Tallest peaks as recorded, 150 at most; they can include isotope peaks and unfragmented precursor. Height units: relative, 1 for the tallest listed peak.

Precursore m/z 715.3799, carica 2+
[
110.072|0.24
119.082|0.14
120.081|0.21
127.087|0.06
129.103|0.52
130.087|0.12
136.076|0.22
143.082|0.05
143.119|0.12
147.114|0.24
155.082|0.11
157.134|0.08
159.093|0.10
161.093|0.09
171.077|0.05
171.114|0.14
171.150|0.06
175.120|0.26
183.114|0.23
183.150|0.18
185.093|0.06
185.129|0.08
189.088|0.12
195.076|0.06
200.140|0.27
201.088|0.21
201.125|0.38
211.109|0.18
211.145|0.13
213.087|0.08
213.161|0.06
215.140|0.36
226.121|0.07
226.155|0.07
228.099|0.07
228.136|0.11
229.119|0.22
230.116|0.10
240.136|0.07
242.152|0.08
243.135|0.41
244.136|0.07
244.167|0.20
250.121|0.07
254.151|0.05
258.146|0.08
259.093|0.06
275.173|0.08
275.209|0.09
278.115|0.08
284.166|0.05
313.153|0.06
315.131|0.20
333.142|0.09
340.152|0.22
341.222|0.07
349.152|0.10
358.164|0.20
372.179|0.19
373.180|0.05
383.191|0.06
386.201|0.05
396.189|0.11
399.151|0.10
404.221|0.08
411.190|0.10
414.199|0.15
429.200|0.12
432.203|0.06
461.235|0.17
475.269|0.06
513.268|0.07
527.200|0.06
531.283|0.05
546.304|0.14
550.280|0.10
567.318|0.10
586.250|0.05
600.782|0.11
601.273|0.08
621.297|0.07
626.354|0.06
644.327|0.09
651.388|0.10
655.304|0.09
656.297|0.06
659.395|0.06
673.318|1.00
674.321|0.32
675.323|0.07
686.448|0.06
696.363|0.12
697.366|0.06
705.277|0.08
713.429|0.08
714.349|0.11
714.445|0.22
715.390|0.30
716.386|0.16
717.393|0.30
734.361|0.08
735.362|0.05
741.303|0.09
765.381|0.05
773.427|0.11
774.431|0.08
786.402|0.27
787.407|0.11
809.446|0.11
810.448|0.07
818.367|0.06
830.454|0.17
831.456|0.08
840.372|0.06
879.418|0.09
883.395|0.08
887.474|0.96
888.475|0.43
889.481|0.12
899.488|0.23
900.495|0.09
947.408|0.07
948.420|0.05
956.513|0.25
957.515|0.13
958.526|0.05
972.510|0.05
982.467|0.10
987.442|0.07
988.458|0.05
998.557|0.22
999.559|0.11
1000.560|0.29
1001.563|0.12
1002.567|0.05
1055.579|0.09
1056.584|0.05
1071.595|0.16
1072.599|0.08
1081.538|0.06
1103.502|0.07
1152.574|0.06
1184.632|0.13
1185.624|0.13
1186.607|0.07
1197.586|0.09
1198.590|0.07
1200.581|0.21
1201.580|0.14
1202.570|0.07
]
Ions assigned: 147.11 y1+ +K, 275.17 y2+ +Q, 461.24 y4+ +GE, 673.32 y6+ +PD, 786.40 y7+ +I, 899.49 y8+ +L, 998.56 y9+ +V, 189.09 b2+ +TS, 333.14 b4+ +GS, 531.28 b6+ +VV, 129.10 y1-H2O+, 130.09 y1-NH3+, 258.15 y2-NH3+, 655.30 y6-H2O+, 656.30 y6-NH3+, 171.08 b2-H2O+, 228.10 b3-H2O+, 315.13 b4-H2O+, 414.20 b5-H2O+, 513.27 b6-H2O+, 626.35 b7-H2O+, 161.09 a2+, 383.19 int(IPDG), 399.15 int(PDGE), 674.32 y6+ isotope, 675.32 y6+ 2nd isotope, 787.41 y7+ isotope, 900.50 y8+ isotope, 999.56 y9+ isotope
Suggested sequence: TSGSVVLIPDGEQK (0.99)
Modified residues: none | Share of listed intensity explained: 24% | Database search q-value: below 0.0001 | Measured neutral mass: 1428.745 Da | Order taken from the database: T1-S2, G3-S4, P9-D10, G11-E12
Likely co-fragmented peptide: LEEVFLEYEKK (2+), giving 243.14 b2+, 275.21 y2+, 372.18 b3+, 567.32 y4+, 696.36 y5+, 809.45 y6+, 956.51 y7+, 1055.58 y8+, 1184.63 y9+

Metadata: Enzyme: trypsin. Fragmentation was done with HCD.